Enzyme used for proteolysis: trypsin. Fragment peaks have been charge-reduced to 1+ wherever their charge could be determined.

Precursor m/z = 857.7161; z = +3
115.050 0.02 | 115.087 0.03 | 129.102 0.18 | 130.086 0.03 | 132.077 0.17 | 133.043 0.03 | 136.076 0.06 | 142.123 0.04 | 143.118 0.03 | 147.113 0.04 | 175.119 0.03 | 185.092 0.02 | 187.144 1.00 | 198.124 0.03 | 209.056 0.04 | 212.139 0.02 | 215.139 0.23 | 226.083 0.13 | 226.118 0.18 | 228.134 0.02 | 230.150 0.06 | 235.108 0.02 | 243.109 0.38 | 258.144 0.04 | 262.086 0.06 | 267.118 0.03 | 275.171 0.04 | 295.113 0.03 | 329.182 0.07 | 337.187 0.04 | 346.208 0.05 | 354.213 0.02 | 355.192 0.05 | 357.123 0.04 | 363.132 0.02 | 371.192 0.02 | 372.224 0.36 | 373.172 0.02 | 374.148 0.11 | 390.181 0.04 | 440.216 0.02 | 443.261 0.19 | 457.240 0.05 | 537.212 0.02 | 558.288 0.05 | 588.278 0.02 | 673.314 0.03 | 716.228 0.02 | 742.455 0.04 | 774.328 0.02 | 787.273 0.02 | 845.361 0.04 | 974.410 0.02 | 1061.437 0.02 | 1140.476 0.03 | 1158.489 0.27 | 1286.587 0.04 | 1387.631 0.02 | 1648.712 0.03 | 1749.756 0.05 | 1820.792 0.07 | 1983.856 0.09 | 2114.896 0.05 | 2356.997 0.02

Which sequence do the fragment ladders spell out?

Since the precursor at m/z 857.7161 has charge 3+, its neutral mass is 2570.126 Da.

y series read C-terminus first; origin at water plus a proton (19.018):
y1 147.113: +128.095 = K
y2 275.171: +128.058 = Q
y3 372.224: +97.053 = P
y4 443.261: +71.037 = A
y5 558.288: +115.027 = D
y6 673.314: +115.026 = D
y8 845.361: +172.047 = possibly D + G (order not shown)
y9 974.410: +129.049 = E
y10 1061.437: +87.027 = S
y11 1158.489: +97.052 = P
y12 1286.587: +128.098 = K
y13 1387.631: +101.044 = T
y15 1648.712: +261.081 = possibly C(+57.02) + T, or M(+15.99) + N (order not shown)
y16 1749.756: +101.044 = T
y17 1820.792: +71.036 = A
y18 1983.856: +163.064 = Y
y19 2114.896: +131.040 = M
y21 2356.997: +242.101 = possibly N + Q (order not shown)
Last y -> MH+ (whole peptide): 214.14 = possibly L/I + T (order not shown)

With a proton (1.007) as the starting point, the b ladder from the N-terminus reads:
b2 215.139: +214.132 = possibly L/I + T (order not shown)
b3 329.182: +114.043 = N
b4 457.240: +128.058 = Q
b5 588.278: +131.038 = M

Partial sequence: [214.132 Da]NQMYAT[261.081 Da]TKPSE[172.047 Da]DDAPQK.

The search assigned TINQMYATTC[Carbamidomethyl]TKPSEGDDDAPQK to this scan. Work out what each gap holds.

TI accounts for the 214.132 gap (calc. 214.132).
TC[Carbamidomethyl] accounts for the 261.081 gap (calc. 261.078).
GD accounts for the 172.047 gap (calc. 172.048).
The peptide's calculated mass is 2570.126 Da.

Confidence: 0.99
Fragment assignments: a2 187.144; internal-NQ 243.109; y3 372.224; y11 1158.489; b2 215.139; y4 443.261; y1-H2O 129.102; internal-PQ 226.118; internal-NQM 374.148; y18 1983.856; y17 1820.792; b3 329.182; internal-TK 230.150; internal-TC[Carbamidomethyl] 262.086; imm. Y 136.076; y16 1749.756; b4 457.240; y5 558.288; y19 2114.896; y1 147.113; y2-NH3 258.144; y12 1286.587; y8 845.361; internal-C[Carbamidomethyl]TK 390.181; y2 275.171; y6 673.314; y15 1648.712; internal-MY-CO 267.118; imm. C(cam) 133.043; y11-H2O 1140.476; internal-MY 295.113; internal-PQ-CO 198.124; y1-NH3 130.086; internal-YA 235.108; internal-TTC[Carbamidomethyl] 363.132; internal-IN 228.134; y3-H2O 354.213; y21 2356.997; internal-PS 185.092; internal-TK-H2O 212.139; y14++ 774.328; y13 1387.631; b5 588.278; y10 1061.437; y9 974.410; internal-NQMY 537.212; b4-NH3 440.216